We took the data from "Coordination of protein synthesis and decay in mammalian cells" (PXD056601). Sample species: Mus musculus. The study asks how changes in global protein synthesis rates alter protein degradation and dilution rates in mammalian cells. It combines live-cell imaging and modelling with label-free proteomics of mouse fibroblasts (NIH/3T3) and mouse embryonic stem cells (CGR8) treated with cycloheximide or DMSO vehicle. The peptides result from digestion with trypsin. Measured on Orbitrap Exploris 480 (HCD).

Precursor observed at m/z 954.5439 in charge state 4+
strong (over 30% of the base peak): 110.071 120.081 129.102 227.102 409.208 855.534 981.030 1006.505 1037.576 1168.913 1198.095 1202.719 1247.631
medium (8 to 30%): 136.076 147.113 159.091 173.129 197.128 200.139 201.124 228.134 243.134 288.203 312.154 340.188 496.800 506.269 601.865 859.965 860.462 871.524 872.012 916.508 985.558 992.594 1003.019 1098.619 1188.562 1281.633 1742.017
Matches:
1) KIAELEMGLLHLQQNIEIPEISLPIHPIITNVAK (very likely, 90%)
Formula: C174H292N44O49S; Theoretical neutral mass: 3814.1431 Da; Mass error: +0.9 ppm; Explained intensity: 65%; Cleavages seen: 10 of 33; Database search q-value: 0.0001; Organism: Mus musculus; Precursor neutral mass: 3814.146 Da; Residues the ladder does not order: K1-L9, H11-N15, P19-L23, P24-I25, P27-A33
Ion assignments: [(129.102, "y1-H2O"), (855.534, "y8"), (1202.719, "y11"), (110.071, "immonium H"), (981.030, "b17^2"), (1037.576, "b18^2"), (227.102, "internal PE"), (860.462, "b15^2 M+1"), (871.524, "y16^2"), (201.124, "y2-NH3"), (147.113, "y1"), (601.865, "y11^2"), (340.188, "internal EIP"), (992.594, "y9"), (200.139, "y2-H2O"), (916.508, "b16^2"), (859.965, "b15^2"), (228.134, "internal NI"), (1098.619, "b10"), (1742.017, "y16"), (496.800, "y9^2"), (243.134, "internal EL"), (985.558, "b9")]